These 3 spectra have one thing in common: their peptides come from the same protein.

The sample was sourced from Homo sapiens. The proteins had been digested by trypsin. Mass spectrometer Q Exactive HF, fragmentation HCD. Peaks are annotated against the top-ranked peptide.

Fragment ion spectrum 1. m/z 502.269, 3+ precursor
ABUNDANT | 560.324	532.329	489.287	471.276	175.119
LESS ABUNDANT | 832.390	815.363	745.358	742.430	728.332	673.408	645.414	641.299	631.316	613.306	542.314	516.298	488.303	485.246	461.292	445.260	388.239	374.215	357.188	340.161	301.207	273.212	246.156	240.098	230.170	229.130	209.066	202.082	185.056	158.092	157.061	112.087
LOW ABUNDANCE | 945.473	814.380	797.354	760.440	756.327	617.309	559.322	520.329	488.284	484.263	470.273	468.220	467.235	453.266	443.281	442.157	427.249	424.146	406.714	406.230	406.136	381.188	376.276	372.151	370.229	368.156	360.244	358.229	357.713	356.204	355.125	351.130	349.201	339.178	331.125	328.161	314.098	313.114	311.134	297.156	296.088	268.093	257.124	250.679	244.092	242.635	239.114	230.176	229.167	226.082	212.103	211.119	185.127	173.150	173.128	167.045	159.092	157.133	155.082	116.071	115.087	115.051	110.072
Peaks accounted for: 175.119 [y1 +R]; 246.156 [y2 +A]; 374.215 [y3 +Q]; 631.316 [y5 +EQ]; 745.358 [y6 +N]; 832.390 [y7 +S]; 945.473 [y8 +L]; 301.207 [b1 +[+229.1629]-A]; 388.239 [b2 +S]; 489.287 [b3 +T]; 560.324 [b4 +A]; 673.408 [b5 +L]; 760.440 [b6 +S]; 158.092 [y1-NH3]; 229.130 [y2-NH3]; 356.204 [y3-H2O]; 357.188 [y3-NH3]; 484.263 [y4-H2O]; 485.246 [y4-NH3]; 613.306 [y5-H2O]; 728.332 [y6-NH3]; 814.380 [y7-H2O]; 815.363 [y7-NH3]; 370.229 [b2-H2O]; 471.276 [b3-H2O]; 542.314 [b4-H2O]; 742.430 [b6-H2O]; 273.212 [a1]; 360.244 [a2]; 461.292 [a3]; 532.329 [a4]; 645.414 [a5]; 157.133 [int. AL-CO]; 185.127 [int. AL]; 202.082 [int. SN]; 226.082 [int. NE-H2O]; 244.092 [int. NE]; 257.124 [int. QQ]; 313.114 [int. SNE-H2O]; 328.161 [int. QQA]; 331.125 [int. SNE]; 372.151 [int. NEQ]; 112.087 [Imm-R-NH3]; 230.170 [intact tag]
First choice: [+229.1629]-ASTALSNEQQAR 0.99

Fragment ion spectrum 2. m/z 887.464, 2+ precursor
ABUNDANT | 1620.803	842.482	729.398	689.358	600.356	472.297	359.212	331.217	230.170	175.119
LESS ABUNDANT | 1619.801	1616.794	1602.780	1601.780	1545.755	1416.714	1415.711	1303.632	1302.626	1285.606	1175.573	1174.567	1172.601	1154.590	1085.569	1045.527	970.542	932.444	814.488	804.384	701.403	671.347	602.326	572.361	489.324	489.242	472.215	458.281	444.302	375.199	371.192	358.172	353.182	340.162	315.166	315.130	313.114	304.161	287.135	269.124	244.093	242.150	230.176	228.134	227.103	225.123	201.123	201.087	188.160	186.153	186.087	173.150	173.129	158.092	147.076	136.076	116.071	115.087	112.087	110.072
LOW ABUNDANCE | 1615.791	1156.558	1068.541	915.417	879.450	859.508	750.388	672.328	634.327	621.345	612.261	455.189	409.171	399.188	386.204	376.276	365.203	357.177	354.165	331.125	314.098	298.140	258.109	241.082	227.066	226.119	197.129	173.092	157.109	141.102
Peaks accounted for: 175.119 [y1 +R]; 304.161 [y2 +E]; 375.199 [y3 +A]; 489.242 [y4 +N]; 602.326 [y5 +L]; 689.358 [y6 +S]; 804.384 [y7 +D]; 932.444 [y8 +Q]; 1045.527 [y9 +L]; 1174.567 [y10 +E]; 1302.626 [y11 +Q]; 1415.711 [y12 +L]; 359.212 [b1 +[+229.1629]-E]; 472.297 [b2 +L]; 600.356 [b3 +Q]; 729.398 [b4 +E]; 842.482 [b5 +L]; 970.542 [b6 +Q]; 1085.569 [b7 +D]; 1172.601 [b8 +S]; 157.109 [y1-H2O]; 158.092 [y1-NH3]; 287.135 [y2-NH3]; 358.172 [y3-NH3]; 472.215 [y4-NH3]; 671.347 [y6-H2O]; 672.328 [y6-NH3]; 915.417 [y8-NH3]; 1156.558 [y10-H2O]; 1285.606 [y11-NH3]; 1068.541 [b7-NH3]; 1154.590 [b8-H2O]; 331.217 [a1]; 444.302 [a2]; 572.361 [a3]; 701.403 [a4]; 814.488 [a5]; 173.092 [int. AE-CO]; 173.129 [int. SL-CO]; 186.087 [int. NA]; 201.087 [int. AE]; 201.123 [int. SL]; 228.134 [int. LN]; 242.150 [int. LQ]; 244.093 [int. QD]; 258.109 [int. QE]; 313.114 [int. QDS-H2O]; 315.130 [int. NAE]; 315.166 [int. SLN]; 331.125 [int. QDS]; 353.182 [int. LQE-H2O]; 357.177 [int. LQD]; 371.192 [int. LQE]; 386.204 [int. SLNA]; 112.087 [Imm-R-NH3]; 230.170 [intact tag]; 1175.573 [y10+i]; 1303.632 [y11+i]; 1416.714 [y12+i]
First choice: [+229.1629]-ELQELQDSLNAER 0.99

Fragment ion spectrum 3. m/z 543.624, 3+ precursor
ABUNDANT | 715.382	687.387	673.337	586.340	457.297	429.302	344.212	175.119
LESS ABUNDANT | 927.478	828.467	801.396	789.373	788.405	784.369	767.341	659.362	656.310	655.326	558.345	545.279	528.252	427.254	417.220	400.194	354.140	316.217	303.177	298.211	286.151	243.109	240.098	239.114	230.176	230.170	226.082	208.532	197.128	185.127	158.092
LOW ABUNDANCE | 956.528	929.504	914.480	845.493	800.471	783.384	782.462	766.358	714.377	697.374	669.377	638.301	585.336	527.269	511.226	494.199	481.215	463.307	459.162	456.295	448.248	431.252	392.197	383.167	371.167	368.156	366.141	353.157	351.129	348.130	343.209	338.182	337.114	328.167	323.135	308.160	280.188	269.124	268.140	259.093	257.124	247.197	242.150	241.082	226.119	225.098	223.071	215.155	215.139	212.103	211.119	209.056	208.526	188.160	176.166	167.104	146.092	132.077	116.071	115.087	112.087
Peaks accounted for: 175.119 [y1 +R]; 303.177 [y2 +Q]; 417.220 [y3 +N]; 545.279 [y4 +Q]; 673.337 [y5 +Q]; 801.396 [y6 +Q]; 914.480 [y7 +L]; 344.212 [b1 +[+229.1629]-N]; 457.297 [b2 +I]; 586.340 [b3 +E]; 715.382 [b4 +E]; 828.467 [b5 +L]; 956.528 [b6 +Q]; 158.092 [y1-NH3]; 286.151 [y2-NH3]; 400.194 [y3-NH3]; 527.269 [y4-H2O]; 528.252 [y4-NH3]; 656.310 [y5-NH3]; 784.369 [y6-NH3]; 697.374 [b4-H2O]; 316.217 [a1]; 429.302 [a2]; 558.345 [a3]; 687.387 [a4]; 800.471 [a5]; 241.082 [int. EE-H2O]; 242.150 [int. LQ]; 243.109 [int. QN]; 257.124 [int. QQ]; 259.093 [int. EE]; 371.167 [int. QQN]; 112.087 [Imm-R-NH3]; 230.170 [intact tag]
First choice: [+229.1629]-NIEELQQQNQR 0.99

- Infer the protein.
  Nucleoprotein TPR (TPR, P12270).